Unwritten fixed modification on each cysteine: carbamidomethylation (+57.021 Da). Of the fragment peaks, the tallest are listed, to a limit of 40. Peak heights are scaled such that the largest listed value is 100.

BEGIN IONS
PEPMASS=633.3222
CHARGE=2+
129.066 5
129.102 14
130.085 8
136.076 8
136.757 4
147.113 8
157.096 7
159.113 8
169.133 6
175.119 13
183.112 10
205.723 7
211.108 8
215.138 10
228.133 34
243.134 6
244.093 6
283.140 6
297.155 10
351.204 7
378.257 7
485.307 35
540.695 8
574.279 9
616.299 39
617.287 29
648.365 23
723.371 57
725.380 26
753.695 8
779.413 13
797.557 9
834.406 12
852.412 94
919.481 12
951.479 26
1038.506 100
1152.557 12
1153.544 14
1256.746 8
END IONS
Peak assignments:
ion	m/z
y1 +K	147.113
y6	723.371
y7 +E	852.412
y8 +V	951.479
y9 +S	1038.506
y10 +N	1152.557
b2 +IN	228.133
y1-H2O	129.102
y1-NH3	130.085
y7-H2O	834.406
b2-NH3	211.108
b3-H2O	297.155
internal QD	244.093
imm. Y	136.076
Interpretation: INSVEGQDYLK (confidence 0.99)
Molecular formula: C55H88N14O20
Calculated monoisotopic mass: 1264.6299 Da
Error: -0.1 ppm
Matched intensity: 55%
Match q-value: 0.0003

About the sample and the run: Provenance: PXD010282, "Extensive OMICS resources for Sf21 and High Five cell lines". Species in the dataset: Spodoptera frugiperda and Trichoplusia ni. Sample conditions: strain: High Five; material: cells; extract: tryptic peptides, high pH reversed-phase prefractionated; method: MaxQuant Andromeda peak list, HCD FTMS. Enzymatic digestion was performed using trypsin. Charge deconvolution was applied to those fragments whose charge was readable.